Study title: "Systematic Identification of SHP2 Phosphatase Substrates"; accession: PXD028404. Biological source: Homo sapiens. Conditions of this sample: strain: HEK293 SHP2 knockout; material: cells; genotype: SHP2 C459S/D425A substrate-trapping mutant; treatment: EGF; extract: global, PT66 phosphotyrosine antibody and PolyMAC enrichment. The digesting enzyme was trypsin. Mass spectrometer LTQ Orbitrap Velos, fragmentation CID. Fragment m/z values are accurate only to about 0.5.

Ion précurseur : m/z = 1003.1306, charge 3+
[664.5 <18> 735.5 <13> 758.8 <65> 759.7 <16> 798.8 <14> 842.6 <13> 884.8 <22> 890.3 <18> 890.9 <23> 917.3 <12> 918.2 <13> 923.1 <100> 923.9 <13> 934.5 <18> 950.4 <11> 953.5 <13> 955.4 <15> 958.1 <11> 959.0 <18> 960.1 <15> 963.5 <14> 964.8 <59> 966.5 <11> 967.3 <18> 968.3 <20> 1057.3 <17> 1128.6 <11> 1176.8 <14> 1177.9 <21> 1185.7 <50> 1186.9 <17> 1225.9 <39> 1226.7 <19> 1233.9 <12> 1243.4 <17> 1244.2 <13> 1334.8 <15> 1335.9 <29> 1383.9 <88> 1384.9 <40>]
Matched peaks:
| m/z | ion |
|---|---|
| 664.5 | y6 |
| 735.5 | y7 |
| 758.8 | y14^2 |
| 955.4 | y17^2 |
| 1057.3 | y19^2 |
| 1185.7 | y22^2 |
| 1243.4 | y23^2 |
| 1383.9 | y26^2 |
| 923.1 | y26^3 |
| 959.0 | b19-H3PO4^2 |
| 934.5 | y18-H3PO4^2 or b18-H2O^2 |
| 1334.8 | y26-H3PO4^2 or y25^2 |
Assignment: QLPALDGSLM[Oxidation]GPES[Phospho]PPAQEEEAPVSPHK (confidence 0.80); else QLPALDGSLM[Oxidation]GPESPPAQEEEAPVS[Phospho]PHK (confidence 0.05)
The doubt is over which residue is modified.
Species: Homo sapiens